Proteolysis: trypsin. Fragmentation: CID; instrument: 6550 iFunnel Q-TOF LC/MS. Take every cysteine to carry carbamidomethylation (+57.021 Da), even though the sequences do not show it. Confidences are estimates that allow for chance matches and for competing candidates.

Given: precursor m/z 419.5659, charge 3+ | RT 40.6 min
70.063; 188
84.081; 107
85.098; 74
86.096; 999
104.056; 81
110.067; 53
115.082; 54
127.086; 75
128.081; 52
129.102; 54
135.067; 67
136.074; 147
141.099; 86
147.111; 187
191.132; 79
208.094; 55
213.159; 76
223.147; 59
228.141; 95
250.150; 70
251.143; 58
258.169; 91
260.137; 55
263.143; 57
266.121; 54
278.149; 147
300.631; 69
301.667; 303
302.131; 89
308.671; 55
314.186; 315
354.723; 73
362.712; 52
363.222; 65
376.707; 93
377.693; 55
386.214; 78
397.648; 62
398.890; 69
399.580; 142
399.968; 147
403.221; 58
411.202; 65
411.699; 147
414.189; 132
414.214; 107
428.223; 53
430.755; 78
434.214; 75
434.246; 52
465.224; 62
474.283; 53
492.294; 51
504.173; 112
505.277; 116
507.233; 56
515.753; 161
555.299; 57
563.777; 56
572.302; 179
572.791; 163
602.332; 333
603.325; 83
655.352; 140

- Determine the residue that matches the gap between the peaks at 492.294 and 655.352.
  Measured gap 163.058 versus residue mass 163.063: a match to tyrosine (Y).

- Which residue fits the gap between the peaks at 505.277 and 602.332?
  That is a gap of 97.055, so it matches proline (P) (residue mass 97.053).

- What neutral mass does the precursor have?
  1255.676 Da; that is (m/z − 1.00728) times 3.

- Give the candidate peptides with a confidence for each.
  LLHQYPNIMK
How sure: 99%

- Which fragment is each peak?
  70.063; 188 immonium P
84.081; 107 immonium K-NH3
85.098; 74 unknown
86.096; 999 immonium L/I
104.056; 81 unknown
110.067; 53 unknown
115.082; 54 unknown
127.086; 75 unknown
128.081; 52 unknown
129.102; 54 y1-H2O
135.067; 67 unknown
136.074; 147 immonium Y
141.099; 86 unknown
147.111; 187 y1
191.132; 79 unknown
208.094; 55 unknown
213.159; 76 unknown
223.147; 59 unknown
228.141; 95 unknown
250.150; 70 unknown
251.143; 58 unknown
258.169; 91 unknown
260.137; 55 unknown
263.143; 57 unknown
266.121; 54 internal-HQ
278.149; 147 y2
300.631; 69 unknown
301.667; 303 y5^2
302.131; 89 unknown
308.671; 55 unknown
314.186; 315 unknown
354.723; 73 unknown
362.712; 52 unknown
363.222; 65 unknown
376.707; 93 b6^2
377.693; 55 unknown
386.214; 78 unknown
397.648; 62 unknown
398.890; 69 unknown
399.580; 142 unknown
399.968; 147 unknown
403.221; 58 unknown
411.202; 65 unknown
411.699; 147 unknown
414.189; 132 unknown
414.214; 107 unknown
428.223; 53 unknown
430.755; 78 unknown
434.214; 75 unknown
434.246; 52 unknown
465.224; 62 unknown
474.283; 53 b4-H2O
492.294; 51 b4
504.173; 112 unknown
505.277; 116 y4
507.233; 56 unknown
515.753; 161 y8^2
555.299; 57 unknown
563.777; 56 y9-NH3^2
572.302; 179 y9^2
572.791; 163 unknown
602.332; 333 y5
603.325; 83 unknown
655.352; 140 b5

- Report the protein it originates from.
  Malignant T-cell-amplified sequence 1 (L484_003051, W9RLW3, Morus notabilis), residues 83 to 92.

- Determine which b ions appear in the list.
  b4, b5 and b6.